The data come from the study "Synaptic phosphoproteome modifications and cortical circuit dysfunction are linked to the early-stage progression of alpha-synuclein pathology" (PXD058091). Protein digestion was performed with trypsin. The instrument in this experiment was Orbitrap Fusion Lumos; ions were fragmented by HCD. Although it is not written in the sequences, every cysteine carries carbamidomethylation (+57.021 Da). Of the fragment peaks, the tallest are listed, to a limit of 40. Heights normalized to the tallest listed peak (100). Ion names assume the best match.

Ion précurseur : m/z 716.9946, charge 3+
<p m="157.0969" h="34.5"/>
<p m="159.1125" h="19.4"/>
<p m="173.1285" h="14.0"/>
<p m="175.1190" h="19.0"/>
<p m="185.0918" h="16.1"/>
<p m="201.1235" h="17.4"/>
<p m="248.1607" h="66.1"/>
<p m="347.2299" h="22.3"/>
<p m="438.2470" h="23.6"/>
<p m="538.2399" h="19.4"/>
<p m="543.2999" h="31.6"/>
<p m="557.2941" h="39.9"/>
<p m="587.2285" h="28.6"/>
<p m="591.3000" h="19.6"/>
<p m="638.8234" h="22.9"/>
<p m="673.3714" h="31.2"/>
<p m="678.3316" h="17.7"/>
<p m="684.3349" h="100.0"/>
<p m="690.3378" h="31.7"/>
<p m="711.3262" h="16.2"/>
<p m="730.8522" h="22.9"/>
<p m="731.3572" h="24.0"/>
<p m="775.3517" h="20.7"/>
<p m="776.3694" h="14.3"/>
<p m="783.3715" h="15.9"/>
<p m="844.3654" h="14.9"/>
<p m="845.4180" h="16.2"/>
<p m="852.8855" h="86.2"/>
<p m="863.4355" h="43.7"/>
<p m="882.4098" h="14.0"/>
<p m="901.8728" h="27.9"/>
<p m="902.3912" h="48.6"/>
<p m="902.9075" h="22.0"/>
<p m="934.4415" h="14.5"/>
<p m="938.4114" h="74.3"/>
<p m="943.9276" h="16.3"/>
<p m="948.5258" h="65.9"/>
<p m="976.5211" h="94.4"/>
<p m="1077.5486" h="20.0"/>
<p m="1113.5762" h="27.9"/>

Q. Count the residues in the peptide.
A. It contains 19 residues.

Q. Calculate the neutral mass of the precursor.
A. Taking the proton mass 1.00728 off the m/z and then multiplying by 3 gives 2147.962 Da.

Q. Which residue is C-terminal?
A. K (lysine).

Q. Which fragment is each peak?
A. 248.16 y2, 347.23 y3, 591.30 y5, 587.23 y9++, 185.09 b2, 438.25 b4, 863.44 b9, 976.52 b10, 1113.58 b11, 557.29 b11++, 638.82 b12++, 844.37 b15++, 901.87 b16++, 775.35 y7-H3PO4, 938.41 y8-H3PO4, 538.24 y9-H3PO4++, 845.42 b9-H2O, 730.85 b14-H3PO4++, 852.89 b16-H3PO4++, 157.10 a2, 948.53 a10, 684.33 precursor-H3PO4+++, 711.33 precursor-NH3+++, 173.13 SL-CO internal, 201.12 SL internal, 731.36 b14-H3PO4++ M+1

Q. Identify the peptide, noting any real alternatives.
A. {"SPPRPSPGSLHYS[Phospho]DEDVTK": "99%"}

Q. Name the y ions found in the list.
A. y2, y3, y5 and y9.

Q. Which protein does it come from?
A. Protein sidekick-2 (Sdk2, Q6V4S5), residues 2018 to 2036.